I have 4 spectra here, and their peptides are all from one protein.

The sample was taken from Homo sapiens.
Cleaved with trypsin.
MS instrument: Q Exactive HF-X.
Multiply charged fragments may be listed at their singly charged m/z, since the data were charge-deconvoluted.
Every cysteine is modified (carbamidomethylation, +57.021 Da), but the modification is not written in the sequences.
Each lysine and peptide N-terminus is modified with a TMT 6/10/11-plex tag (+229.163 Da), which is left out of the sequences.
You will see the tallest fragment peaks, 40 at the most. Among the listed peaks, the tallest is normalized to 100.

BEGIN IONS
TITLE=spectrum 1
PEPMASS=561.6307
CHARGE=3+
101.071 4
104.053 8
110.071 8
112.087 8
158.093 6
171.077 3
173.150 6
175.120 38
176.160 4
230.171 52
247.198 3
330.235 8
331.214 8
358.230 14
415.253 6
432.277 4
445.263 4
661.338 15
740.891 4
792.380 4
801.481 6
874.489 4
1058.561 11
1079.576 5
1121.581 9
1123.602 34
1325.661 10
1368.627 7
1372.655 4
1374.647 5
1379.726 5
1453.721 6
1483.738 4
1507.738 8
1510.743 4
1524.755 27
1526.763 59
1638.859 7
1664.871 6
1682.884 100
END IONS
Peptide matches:
1. QSDTMTEKER (confidence 99%)
Interpreted peaks: 101.071 imm. Q, 104.053 imm. M, 112.087 imm. R-NH3, 158.093 y1-NH3, 175.120 y1, 230.171 cleaved tag, 330.235 a1, 331.214 y3++, 358.230 b1, 445.263 b2, 661.338 b4, 792.380 b5, 874.489 y5-NH3, 1123.602 y7, 1325.661 y9, 1379.726 b8, 1682.884 parent

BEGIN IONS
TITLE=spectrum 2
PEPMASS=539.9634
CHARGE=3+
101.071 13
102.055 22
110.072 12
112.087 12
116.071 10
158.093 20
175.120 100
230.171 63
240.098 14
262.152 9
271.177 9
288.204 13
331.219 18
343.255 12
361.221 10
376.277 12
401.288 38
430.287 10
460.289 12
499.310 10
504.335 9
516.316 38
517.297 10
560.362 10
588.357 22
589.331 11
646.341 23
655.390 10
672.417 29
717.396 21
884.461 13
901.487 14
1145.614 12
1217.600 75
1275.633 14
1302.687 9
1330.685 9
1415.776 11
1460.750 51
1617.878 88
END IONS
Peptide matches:
1. LSSAENDRDILR (confidence 99%)
Interpreted peaks: 102.055 imm. E, 112.087 imm. R-NH3, 158.093 y1-NH3, 175.120 y1, 230.171 cleaved tag, 271.177 y2-NH3, 288.204 y2, 343.255 b1, 401.288 y3, 430.287 b2, 499.310 b3-H2O, 516.316 y4, 560.362 a4, 588.357 b4, 655.390 y5-NH3, 672.417 y5, 717.396 b5, 884.461 y7-NH3, 901.487 y7, 1217.600 b9, 1275.633 y11, 1302.687 a10, 1330.685 b10, 1617.878 parent

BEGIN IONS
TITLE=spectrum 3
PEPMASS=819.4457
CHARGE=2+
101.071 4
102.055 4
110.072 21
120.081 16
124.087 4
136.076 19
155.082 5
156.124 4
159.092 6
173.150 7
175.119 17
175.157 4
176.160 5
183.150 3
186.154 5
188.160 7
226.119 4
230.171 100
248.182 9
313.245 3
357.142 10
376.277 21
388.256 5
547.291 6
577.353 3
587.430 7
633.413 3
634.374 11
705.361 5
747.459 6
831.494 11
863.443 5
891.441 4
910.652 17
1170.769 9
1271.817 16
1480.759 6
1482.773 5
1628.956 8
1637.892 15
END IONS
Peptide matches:
1. WMTGWLGGGSK (confidence 99%)
Interpreted peaks: 159.092 imm. W, 230.171 cleaved tag, 376.277 y1, 388.256 a1, 547.291 b2, 577.353 y4, 634.374 y5, 705.361 b4, 747.459 y6, 863.443 a5, 891.441 b5, 1637.892 parent

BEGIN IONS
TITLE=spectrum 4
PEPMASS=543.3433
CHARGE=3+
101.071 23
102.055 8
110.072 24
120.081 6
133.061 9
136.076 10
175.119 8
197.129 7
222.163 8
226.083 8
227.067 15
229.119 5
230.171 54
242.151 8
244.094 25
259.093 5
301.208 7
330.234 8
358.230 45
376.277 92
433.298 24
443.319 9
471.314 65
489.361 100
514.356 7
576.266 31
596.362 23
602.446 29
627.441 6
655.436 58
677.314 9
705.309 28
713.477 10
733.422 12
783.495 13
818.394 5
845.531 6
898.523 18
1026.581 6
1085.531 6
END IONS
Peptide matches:
1. QIALQDQLLK (confidence 99%)
Interpreted peaks: 101.071 imm. Q, 230.171 cleaved tag, 242.151 internal-LQ, 244.094 internal-QD, 330.234 a1, 358.230 b1, 376.277 y1, 443.319 a2, 471.314 b2, 489.361 y2, 514.356 a3, 602.446 y3, 627.441 a4, 655.436 b4, 713.477 y4-NH3, 783.495 b5, 845.531 y5, 898.523 b6, 1026.581 b7

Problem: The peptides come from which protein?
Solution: Thyroid receptor-interacting protein 11 (TRIP11, Q15643).